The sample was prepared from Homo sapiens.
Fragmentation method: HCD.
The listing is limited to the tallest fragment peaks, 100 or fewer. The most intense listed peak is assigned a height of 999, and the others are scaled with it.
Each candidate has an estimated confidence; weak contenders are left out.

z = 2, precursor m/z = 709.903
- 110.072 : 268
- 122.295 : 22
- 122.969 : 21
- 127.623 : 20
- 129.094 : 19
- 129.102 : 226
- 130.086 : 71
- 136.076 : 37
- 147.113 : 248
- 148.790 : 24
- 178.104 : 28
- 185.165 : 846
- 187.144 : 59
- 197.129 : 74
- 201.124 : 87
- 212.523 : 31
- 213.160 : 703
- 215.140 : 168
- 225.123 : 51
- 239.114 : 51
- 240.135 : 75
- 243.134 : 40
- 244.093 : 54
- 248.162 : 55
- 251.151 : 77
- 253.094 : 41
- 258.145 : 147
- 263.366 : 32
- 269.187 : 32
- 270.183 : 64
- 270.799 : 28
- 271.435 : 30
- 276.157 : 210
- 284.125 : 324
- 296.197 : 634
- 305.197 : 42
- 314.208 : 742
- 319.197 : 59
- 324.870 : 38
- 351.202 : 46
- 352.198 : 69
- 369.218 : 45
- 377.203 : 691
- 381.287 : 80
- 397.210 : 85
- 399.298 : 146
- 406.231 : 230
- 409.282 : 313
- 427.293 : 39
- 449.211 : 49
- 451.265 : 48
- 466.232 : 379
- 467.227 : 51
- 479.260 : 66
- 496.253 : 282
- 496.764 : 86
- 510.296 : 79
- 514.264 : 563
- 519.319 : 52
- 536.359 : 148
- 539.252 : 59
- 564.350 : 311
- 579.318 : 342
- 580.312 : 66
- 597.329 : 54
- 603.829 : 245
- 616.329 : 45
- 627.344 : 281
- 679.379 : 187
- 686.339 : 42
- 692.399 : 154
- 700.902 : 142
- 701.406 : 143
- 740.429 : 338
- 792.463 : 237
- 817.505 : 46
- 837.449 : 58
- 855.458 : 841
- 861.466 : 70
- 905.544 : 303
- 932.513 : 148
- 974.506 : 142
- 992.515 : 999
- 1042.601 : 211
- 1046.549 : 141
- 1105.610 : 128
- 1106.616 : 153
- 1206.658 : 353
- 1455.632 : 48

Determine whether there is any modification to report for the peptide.
No, none to report.

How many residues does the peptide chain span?
Number of residues: 12.

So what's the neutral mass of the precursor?
The value is 1417.791 Da, the product of (m/z − 1.00728) and 2.

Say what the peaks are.
imm. H at 110.072, y(1)-18 at 129.102, y(1)-17 at 130.086, y(1) at 147.113, a(2) at 185.165, int TL-28 at 187.144, int TL-18 at 197.129, int VT at 201.124, b(2) at 213.160, int TL at 215.140, int HT at 239.114, int LH at 251.151, int HD at 253.094, y(2)-18 at 258.145, y(2) at 276.157, b(3)-18 at 296.197, b(3) at 314.208, int TLH at 352.198, y(3) at 377.203, a(4) at 399.298, b(4)-18 at 409.282, b(4) at 427.293, int VTLH at 451.265, int TLHD at 467.227, int LHDI at 479.260, y(4)-18 at 496.253, y(8)^2 at 496.764, y(4) at 514.264, a(5) at 536.359, b(5) at 564.350, y(10)^2 at 603.829, y(5) at 627.344, b(6) at 679.379, parent-18^2 at 700.902, parent-18^2 13C at 701.406, y(6) at 740.429, b(7) at 792.463, y(7)-18 at 837.449, y(7) at 855.458, b(8) at 905.544, y(8)-18 at 974.506, y(8) at 992.515, b(9) at 1042.601, y(9) at 1105.610, y(9) 13C at 1106.616, y(10) at 1206.658

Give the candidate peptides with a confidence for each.
IVTLHDIIHTEK
Assignment confidence: secure
Also possible: none in contention

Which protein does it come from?
Cyclin-dependent kinase 16 (CDK16, Q00536), residues 223 to 234.

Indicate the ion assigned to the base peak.
Peak at m/z 992.515, assigned y(8): the last 8 residues (HDIIHTEK), charge 1+.

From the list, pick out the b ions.
b2, b3, b4, b5, b6, b7, b8 and b9.